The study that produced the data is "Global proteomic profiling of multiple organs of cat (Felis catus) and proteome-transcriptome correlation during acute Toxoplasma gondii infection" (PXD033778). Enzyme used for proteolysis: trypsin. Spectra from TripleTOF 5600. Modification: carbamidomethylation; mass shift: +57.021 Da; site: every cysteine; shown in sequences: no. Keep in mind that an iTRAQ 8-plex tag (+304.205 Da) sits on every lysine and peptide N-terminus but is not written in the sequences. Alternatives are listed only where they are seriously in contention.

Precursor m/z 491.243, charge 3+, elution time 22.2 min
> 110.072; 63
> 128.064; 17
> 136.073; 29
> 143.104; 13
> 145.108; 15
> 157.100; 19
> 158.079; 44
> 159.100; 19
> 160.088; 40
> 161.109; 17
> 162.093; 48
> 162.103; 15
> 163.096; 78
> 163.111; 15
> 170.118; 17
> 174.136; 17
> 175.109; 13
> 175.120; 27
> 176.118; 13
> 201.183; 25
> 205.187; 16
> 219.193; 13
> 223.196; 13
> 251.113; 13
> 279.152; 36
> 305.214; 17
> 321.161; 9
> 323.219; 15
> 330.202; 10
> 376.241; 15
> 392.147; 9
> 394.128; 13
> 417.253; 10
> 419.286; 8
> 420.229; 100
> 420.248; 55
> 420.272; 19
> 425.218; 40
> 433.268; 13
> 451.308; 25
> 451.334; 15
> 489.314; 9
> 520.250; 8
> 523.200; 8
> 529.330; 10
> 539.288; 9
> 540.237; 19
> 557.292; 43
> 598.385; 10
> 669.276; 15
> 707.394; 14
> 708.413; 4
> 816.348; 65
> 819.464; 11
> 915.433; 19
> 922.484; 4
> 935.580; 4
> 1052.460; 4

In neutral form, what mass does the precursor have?
Applying (m/z − 1.00728) × 3 yields 1470.707 Da.

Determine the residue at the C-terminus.
Arginine, written R.

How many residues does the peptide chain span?
9 amino acid residues.

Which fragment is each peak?
816.348 [y6], 110.072 [immonium H], 420.248 [b1], 557.292 [b2], 425.218 [y3], 279.152 [b2^2+], 136.073 [immonium Y], 175.120 [y1], 915.433 [y7], 540.237 [y4], 305.214 [cleaved tag], 669.276 [y5], 539.288 [b2-H2O], 321.161 [y2-NH3], 1052.460 [y8]

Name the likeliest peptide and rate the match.
DHVFEDSYR
Confidence: 0.99